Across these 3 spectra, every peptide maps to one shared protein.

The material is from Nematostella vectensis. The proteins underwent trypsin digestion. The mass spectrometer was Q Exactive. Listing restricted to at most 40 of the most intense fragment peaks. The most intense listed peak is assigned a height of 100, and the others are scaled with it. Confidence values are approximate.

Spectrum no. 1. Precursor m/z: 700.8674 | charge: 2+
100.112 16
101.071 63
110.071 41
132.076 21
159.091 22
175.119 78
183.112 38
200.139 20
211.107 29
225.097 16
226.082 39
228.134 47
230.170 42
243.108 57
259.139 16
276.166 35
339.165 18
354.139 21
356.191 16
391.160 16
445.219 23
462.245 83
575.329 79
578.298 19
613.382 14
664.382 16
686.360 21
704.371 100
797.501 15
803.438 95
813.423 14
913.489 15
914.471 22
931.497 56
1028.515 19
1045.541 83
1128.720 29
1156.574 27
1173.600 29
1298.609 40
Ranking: {"LNQNQVEIWTR": "firm"}
What each peak is: 101.071 immonium Q, 159.091 immonium W, 175.119 y_1, 200.139 a_2, 211.107 b_2-NH3, 228.134 b_2, 243.108 internal NQ, 259.139 y_2-NH3, 276.166 y_2, 339.165 b_3-NH3, 356.191 b_3, 445.219 y_3-NH3, 462.245 y_3, 575.329 y_4, 578.298 y_9-H2O(2+), 686.360 y_5-H2O, 704.371 y_5, 803.438 y_6, 913.489 y_7-H2O, 914.471 y_7-NH3, 931.497 y_7, 1028.515 y_8-NH3, 1045.541 y_8, 1156.574 y_9-NH3, 1173.600 y_9

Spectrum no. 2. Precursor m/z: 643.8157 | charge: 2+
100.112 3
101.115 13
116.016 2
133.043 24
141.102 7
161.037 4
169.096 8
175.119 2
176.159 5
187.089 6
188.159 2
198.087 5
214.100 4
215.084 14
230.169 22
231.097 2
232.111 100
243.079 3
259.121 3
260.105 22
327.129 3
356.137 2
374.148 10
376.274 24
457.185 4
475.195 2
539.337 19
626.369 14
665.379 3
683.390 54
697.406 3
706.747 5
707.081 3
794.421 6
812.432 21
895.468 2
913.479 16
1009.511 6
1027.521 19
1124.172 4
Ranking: {"C(+57.02)VNTEGSYK(+229.16)": "firm"}
What each peak is: 133.043 a_1, 230.169 tag ion, 231.097 internal TE, 232.111 a_2, 260.105 b_2, 356.137 b_3-H2O, 374.148 b_3, 376.274 y_1, 457.185 b_4-H2O, 475.195 b_4, 539.337 y_2, 626.369 y_3, 665.379 y_4-H2O, 683.390 y_4, 794.421 y_5-H2O, 812.432 y_5, 895.468 y_6-H2O, 913.479 y_6, 1009.511 y_7-H2O, 1027.521 y_7

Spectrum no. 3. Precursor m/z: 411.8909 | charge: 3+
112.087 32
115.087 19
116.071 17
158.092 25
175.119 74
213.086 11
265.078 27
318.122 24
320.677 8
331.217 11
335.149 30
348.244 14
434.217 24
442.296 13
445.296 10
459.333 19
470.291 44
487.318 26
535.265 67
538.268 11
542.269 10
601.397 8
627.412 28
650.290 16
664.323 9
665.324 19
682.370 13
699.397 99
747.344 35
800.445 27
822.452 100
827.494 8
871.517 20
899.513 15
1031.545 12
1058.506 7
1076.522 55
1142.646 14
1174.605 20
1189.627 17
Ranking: {"(+229.16)-TRPDTVC(+57.02)R": "firm"}
What each peak is: 112.087 immonium R-NH3, 158.092 y_1-NH3, 175.119 y_1, 213.086 internal PD, 318.122 y_2-NH3, 331.217 b_1, 335.149 y_2, 434.217 y_3, 470.291 b_2-NH3, 487.318 b_2, 535.265 y_4, 650.290 y_5, 682.370 b_4-NH3, 699.397 b_4, 747.344 y_6, 800.445 b_5, 871.517 a_6, 899.513 b_6

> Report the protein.
EGF-like domain-containing protein (NEMVEDRAFT_v1g182469, A7RVN4).

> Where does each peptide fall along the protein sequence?
CVNTEGSYK (154-162), TRPDTVCR (411-418), LNQNQVEIWTR (514-524).

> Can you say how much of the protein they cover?
In residues: 28 of 564, or 5%.